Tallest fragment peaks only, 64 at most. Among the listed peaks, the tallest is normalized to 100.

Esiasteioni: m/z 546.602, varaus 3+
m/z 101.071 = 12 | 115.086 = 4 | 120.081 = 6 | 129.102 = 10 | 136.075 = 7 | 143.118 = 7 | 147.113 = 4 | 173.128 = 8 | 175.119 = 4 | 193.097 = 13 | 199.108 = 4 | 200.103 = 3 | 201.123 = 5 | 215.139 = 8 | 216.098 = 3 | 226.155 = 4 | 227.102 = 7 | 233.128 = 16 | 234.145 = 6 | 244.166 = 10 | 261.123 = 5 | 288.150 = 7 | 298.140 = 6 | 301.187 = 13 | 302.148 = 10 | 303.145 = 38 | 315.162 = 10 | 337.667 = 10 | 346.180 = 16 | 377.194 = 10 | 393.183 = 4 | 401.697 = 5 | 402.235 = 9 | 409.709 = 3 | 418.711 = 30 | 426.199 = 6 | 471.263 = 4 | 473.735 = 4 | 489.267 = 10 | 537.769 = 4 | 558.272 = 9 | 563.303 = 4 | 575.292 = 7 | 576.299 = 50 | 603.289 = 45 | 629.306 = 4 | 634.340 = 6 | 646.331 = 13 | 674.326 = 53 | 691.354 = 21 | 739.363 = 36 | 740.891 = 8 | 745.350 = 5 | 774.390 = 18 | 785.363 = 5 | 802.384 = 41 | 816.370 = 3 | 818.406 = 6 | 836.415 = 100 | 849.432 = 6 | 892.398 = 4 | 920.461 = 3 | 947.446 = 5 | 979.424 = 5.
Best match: [Carbamidomethyl]-YRPEAQPYSSTGPK
Probability correct: 65%
Other contenders: YRPE[Carbamidomethyl]AQPYSSTGPK (prob. 5%); other (prob. 30%)
These differ only in where the modification sits.
Observed mass: 1636.784 Da
Peak assignments (best match):
imm(Q): 101.071
y1-H2O: 129.102
imm(Y): 136.075
y1: 147.113
a1: 193.097
internal-PE-CO: 199.108
internal-AQ: 200.103
y2-H2O: 226.155
internal-PE: 227.102
internal-PY-CO: 233.128
y2: 244.166
internal-PY: 261.123
internal-PEA: 298.140
y3: 301.187
b4²⁺: 302.148
b5²⁺: 337.667
b2: 377.194
b6-NH3²⁺: 393.183
b6²⁺: 401.697
y4: 402.235
y8-H2O²⁺: 409.709
y8²⁺: 418.711
internal-PEAQ: 426.199
y9-H2O²⁺: 473.735
y5: 489.267
a4: 575.292
y6: 576.299
b4: 603.289
a5: 646.331
b5: 674.326
y7: 739.363
a6: 774.390
b6-NH3: 785.363
b6: 802.384
y8-H2O: 818.406
y8: 836.415
y9-NH3: 947.446

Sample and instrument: organism=Mus musculus. Sample conditions: material: keratinocytes; genotype: Cre-inducible TurboID-MAP3K1 transgenic. Digestion was done with trypsin. Instrument used: Orbitrap Eclipse. Fragmentation used: HCD.